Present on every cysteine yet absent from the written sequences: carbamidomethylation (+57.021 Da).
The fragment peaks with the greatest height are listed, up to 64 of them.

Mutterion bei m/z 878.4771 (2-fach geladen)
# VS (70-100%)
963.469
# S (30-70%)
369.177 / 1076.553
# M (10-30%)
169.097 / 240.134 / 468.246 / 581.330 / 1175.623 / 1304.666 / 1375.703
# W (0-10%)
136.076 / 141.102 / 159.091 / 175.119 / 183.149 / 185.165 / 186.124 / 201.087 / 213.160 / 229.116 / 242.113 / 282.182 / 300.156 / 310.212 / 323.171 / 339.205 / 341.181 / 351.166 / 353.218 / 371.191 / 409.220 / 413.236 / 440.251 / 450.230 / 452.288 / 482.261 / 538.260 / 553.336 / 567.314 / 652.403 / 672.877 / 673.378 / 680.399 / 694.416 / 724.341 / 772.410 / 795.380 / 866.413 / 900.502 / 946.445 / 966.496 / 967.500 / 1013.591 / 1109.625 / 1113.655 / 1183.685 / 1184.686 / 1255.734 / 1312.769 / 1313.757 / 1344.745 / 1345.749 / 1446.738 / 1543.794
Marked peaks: y1 175.119 | y3 409.220 | y4 538.260 | y5 724.341 | y6 795.380 | y7 866.413 | y8 963.469 | y9 1076.553 | y10 1175.623 | y11 1304.666 | y12 1375.703 | y13 1446.738 | y14 1543.794 | b2 213.160 | b3 310.212 | b5 452.288 | b6 581.330 | b7 680.399 | y8-NH3 946.445 | a2 185.165 | a6 553.336 | a7 652.403 | int(PA-CO) 141.102 | int(PA) 169.097 | int(AE) 201.087 | int(PAA) 240.134 | int(LPA) 282.182 | int(AEV) 300.156 | int(LPAA) 353.218 | int(PAAE) 369.177 | int(AAEV) 371.191 | int(PAAEV) 468.246 | immonium Y 136.076 | immonium W 159.091
Peptide call: VLPAAEVLPAAWEYAR (0.99)
Error: +2.3 ppm
Matched intensity: 83%
Bonds covered: 13 of 15
Organism: Frankia alni
Precursor neutral mass: 1754.940 Da

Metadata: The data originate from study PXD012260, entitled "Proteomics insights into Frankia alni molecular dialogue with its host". Origin (species): Frankia alni ACN14a. Recorded for this sample: strain: ACN14a. The enzyme used for digestion was trypsin. The experiment used Q Exactive as its mass spectrometer.